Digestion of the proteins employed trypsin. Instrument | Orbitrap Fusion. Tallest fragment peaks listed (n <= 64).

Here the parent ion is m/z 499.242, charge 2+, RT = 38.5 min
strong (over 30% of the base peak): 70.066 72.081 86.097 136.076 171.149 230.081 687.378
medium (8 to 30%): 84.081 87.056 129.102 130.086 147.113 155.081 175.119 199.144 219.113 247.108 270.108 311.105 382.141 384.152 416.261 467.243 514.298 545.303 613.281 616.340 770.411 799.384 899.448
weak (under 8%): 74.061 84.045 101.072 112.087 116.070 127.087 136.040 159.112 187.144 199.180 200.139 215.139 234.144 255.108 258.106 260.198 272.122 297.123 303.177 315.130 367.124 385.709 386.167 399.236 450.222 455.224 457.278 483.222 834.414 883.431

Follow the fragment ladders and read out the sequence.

The neutral mass is 996.469 Da for the 2+ precursor at m/z 499.242.

y ladder from the C-terminus, baseline water + proton = 19.018:
y1 175.119: +156.101 = R
y2 303.177: +128.058 = Q
y3 416.261: +113.084 = L/I
y4 545.303: +129.042 = E
y5 616.340: +71.037 = A
y6 687.378: +71.038 = A
y7 834.414: +147.036 = M(+15.99)
Delta (MH+ - last y): 163.06 = Y

b ions in order from the N-terminus, measured from a proton (1.007):
b2 311.105: +310.098 = possibly M(+15.99) + Y (order not shown)
b3 382.141: +71.036 = A

The matched sequence, YM[+15.9949]AAELQR, has a theoretical mass of 996.470 Da. These steps cannot tell L from I.

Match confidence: almost certain
Matched peaks: y1 = 175.12, y2 = 303.18, y3 = 416.26, y4 = 545.30, y5 = 616.34, y6 = 687.38, y7 = 834.41, b2 = 311.11, b3 = 382.14, y3-NH3 = 399.24, y7-CH4SO = 770.41, b2-CH4SO = 247.11, parent-CH4SO^2 = 467.24, int(AAE) = 272.12, E-H2O immonium = 84.05, L/I immonium = 86.10, Q immonium = 101.07, R-NH3 immonium = 112.09, Y immonium = 136.08